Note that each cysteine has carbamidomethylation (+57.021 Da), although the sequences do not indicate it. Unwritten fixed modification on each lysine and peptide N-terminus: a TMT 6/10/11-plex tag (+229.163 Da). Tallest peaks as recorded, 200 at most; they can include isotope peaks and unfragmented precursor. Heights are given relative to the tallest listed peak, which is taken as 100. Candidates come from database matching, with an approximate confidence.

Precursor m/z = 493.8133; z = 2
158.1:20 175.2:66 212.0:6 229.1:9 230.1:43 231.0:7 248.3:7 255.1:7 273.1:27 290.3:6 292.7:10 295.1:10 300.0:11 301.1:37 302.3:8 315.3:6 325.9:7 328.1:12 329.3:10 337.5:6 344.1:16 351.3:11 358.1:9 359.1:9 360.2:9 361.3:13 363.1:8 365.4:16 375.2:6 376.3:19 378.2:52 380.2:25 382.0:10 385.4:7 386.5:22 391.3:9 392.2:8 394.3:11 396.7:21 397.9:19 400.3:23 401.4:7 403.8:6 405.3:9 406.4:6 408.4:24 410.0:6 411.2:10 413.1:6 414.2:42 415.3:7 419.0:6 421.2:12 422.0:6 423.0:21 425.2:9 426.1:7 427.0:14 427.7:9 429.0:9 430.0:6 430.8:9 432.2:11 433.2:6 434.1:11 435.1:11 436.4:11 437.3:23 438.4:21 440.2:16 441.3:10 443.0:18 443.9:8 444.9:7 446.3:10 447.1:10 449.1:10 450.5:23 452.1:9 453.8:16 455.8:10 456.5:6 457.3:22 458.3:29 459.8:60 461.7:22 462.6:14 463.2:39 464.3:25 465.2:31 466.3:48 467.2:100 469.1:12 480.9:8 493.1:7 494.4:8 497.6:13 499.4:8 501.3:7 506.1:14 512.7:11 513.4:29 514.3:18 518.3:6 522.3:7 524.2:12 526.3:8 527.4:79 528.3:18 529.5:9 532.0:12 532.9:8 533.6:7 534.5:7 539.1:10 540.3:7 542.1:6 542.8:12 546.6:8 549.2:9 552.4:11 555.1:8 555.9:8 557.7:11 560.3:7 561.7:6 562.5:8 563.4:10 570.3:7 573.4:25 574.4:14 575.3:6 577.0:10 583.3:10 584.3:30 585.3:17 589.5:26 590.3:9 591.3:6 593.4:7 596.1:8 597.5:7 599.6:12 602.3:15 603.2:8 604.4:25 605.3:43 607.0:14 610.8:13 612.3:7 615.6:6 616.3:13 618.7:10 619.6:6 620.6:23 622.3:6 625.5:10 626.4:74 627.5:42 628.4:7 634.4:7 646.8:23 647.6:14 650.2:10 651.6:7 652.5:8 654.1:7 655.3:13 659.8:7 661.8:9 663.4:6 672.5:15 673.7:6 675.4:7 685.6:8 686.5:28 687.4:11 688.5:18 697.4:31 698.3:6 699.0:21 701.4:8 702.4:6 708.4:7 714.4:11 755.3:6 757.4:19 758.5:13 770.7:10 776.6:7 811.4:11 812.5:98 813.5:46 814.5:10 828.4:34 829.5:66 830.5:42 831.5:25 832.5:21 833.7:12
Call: ALLVADR
Match probability: 0.98
Runners-up: none
Theoretical neutral mass: 985.6123 Da
Share of listed intensity explained: 19%
Backbone bonds with an ion: 6 of 6
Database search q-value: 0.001
Residues whose order the peaks leave open: none
Matched peaks: {"175.2": "y1", "273.1": "a1 or y2-NH3", "301.1": "b1", "414.2": "b2", "415.3": "b2 iso1", "499.4": "a3", "527.4": "b3", "528.3": "b3 iso1", "573.4": "y5", "626.4": "b4", "686.5": "y6", "687.4": "y6 iso1", "697.4": "b5", "698.3": "b5 iso1", "812.5": "b6", "813.5": "b6 iso1"}

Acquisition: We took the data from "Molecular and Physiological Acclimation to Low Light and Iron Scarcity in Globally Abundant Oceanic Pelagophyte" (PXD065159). Organism: Pelagomonas calceolata. The study examines how the marine pelagophyte Pelagomonas calceolata acclimates to combined iron and light limitation. Cultures grown at high or low light and iron replete, deplete, or iron-resupplied were sampled at day and night for TMT-labelled proteomics, pooled into five TMT 10-plex sets with internal reference channels and fractionated by high-pH chromatography. The sample: strain: CCMP1756; material: cells; medium: Aquil synthetic seawater; mixed conditions: iron replete, deplete and resupply at high and low light, day and night, plus pooled reference; fraction: 3. Protease: trypsin. How were the spectra acquired? On LTQ Orbitrap Velos, using CID. Fragment m/z values are accurate only to about 0.5.